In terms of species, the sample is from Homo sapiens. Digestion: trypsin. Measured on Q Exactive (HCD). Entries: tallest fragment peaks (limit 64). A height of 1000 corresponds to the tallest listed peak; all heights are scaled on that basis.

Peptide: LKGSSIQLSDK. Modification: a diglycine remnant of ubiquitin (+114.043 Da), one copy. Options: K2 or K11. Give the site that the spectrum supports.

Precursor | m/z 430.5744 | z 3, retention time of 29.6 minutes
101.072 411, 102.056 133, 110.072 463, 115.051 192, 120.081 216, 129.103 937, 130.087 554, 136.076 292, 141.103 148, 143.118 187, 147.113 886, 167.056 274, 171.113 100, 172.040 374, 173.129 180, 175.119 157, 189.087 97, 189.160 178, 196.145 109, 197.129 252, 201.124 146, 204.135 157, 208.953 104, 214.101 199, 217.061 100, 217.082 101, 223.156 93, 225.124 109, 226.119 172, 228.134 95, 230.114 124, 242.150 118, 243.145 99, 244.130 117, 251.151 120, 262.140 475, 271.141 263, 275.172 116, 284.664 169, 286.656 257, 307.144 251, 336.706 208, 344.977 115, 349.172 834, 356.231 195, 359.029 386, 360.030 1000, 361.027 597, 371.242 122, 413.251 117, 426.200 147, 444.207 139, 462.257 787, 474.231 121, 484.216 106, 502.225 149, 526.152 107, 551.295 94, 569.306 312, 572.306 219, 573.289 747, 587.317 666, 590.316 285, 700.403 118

Evidence: y(1) at 147.113, y(3) at 349.172 and y(4) at 462.257. Fits K2. Does not fit K11. Modification site K2, peptide LK(gg)GSSIQLSDK.

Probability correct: 98%
Annotation: [(101.07, "imm(Q)"), (129.10, "y(1)-18"), (130.09, "y(1)-17"), (147.11, "y(1)"), (244.13, "y(2)-18"), (262.14, "y(2)"), (286.66, "y(5)-18^2+"), (349.17, "y(3)"), (356.23, "b(2)"), (413.25, "b(3)"), (444.21, "int. QLSD"), (462.26, "y(4)"), (474.23, "int. K(gg)GSS"), (569.31, "b(5)-18"), (572.31, "b(10)^2+"), (573.29, "y(5)-17"), (587.32, "b(5)"), (590.32, "y(5)"), (700.40, "b(6)")]